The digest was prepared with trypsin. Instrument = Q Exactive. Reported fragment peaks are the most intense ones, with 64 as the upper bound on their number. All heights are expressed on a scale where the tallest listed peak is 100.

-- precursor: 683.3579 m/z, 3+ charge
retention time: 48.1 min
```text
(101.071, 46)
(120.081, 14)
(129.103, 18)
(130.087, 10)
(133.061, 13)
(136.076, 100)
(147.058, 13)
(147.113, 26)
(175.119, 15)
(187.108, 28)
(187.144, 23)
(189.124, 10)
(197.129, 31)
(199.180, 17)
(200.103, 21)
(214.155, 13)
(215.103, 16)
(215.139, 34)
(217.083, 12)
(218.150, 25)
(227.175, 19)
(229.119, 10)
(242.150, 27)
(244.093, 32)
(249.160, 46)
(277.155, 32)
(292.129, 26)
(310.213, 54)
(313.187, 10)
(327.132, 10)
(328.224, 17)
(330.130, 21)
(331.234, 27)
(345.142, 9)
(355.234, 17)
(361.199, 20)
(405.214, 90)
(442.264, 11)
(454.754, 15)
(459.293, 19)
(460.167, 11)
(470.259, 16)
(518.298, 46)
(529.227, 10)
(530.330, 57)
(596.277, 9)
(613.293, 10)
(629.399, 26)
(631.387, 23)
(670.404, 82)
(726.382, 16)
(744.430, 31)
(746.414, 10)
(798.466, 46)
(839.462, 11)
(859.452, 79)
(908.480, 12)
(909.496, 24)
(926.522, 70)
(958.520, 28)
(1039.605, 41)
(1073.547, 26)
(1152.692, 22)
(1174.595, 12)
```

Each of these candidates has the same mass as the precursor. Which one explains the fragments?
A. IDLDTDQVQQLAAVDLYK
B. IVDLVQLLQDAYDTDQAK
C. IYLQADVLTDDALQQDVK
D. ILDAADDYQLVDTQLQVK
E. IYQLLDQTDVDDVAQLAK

Answer: E
In terms of matched b and y ions, the counts are 2 for A, 2 for B, 3 for C, 2 for D and 16 for E.

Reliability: confident, 99%
Fragment assignments:
ion	m/z
Q immonium	101.07
y1-H2O	129.10
y1-NH3	130.09
Y immonium	136.08
y1	147.11
int. DV-CO	187.11
int. LL-CO	199.18
int. AQ	200.10
int. QL-CO	214.16
int. DV	215.10
int. TD	217.08
y2	218.15
int. LL	227.18
int. LD	229.12
int. QL	242.15
int. DQ	244.09
a2	249.16
b2	277.16
int. YQ	292.13
int. AQL	313.19
int. DQT-H2O	327.13
int. DVD	330.13
y3	331.23
int. DQT	345.14
int. QLL	355.23
b3	405.21
y4-NH3	442.26
y4	459.29
int. DQTD	460.17
int. QLLD	470.26
b4	518.30
y5	530.33
y6	629.40
b5	631.39
y7	744.43
b6	746.41
y8	859.45
y9	958.52
y10	1073.55
y11	1174.60